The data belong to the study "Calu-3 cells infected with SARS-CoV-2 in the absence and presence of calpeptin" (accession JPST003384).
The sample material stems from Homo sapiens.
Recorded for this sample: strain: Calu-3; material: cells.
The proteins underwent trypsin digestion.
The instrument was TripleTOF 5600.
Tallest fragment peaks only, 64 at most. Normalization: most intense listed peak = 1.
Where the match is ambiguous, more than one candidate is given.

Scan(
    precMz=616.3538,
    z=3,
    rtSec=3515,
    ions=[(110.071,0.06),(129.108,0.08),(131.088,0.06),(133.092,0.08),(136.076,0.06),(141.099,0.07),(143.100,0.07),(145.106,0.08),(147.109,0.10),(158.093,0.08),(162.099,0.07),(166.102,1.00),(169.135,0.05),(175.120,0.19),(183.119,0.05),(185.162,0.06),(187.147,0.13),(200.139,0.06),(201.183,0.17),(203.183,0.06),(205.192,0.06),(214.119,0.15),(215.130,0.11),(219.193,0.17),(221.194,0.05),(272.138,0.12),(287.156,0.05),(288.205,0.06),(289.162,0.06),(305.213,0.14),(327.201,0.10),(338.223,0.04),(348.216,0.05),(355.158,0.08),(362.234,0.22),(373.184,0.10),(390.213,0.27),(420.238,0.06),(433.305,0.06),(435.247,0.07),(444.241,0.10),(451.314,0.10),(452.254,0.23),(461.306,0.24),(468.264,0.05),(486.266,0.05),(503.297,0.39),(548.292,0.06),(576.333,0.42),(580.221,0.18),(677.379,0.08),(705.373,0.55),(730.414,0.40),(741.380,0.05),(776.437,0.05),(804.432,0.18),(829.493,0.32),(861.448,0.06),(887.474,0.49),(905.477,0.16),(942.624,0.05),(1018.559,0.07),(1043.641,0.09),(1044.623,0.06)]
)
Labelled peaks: 175.120 is y1+ +R, 289.162 is y2+ +N, 390.213 is y3+ +T, 503.297 is y4+ +L, 730.414 is y6+ +NI, 829.493 is y7+ +V, 1043.641 is y9+ +TI, 362.234 is b1+ +(+304.21)-G, 461.306 is b2+ +V, 576.333 is b3+ +D, 705.373 is b4+ +E, 804.432 is b5+ +V, 905.477 is b6+ +T, 1018.559 is b7+ +I, 158.093 is y1-NH3+, 272.138 is y2-NH3+, 373.184 is y3-NH3+, 486.266 is y4-NH3+, 887.474 is b6-H2O+, 433.305 is a2+, 677.379 is a4+, 214.119 is VN internal, 327.201 is IVN internal, 305.213 is cleaved tag
Rank 1: (+304.21)-GVDEVTIVNILTNR - almost certain
Mods: an iTRAQ 8-plex tag on the N-terminus
Elemental formula: C73[13C]7H139N22[15N]O26
Mass error: -3.8 ppm
Intensity explained: 54%
Backbone bonds with an ion: 12 of 13
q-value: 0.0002
Protein match: Annexin A2 (ANXA2, P07355)
Protein positions: 50-63
Organism: Homo sapiens
Precursor neutral mass: 1846.040 Da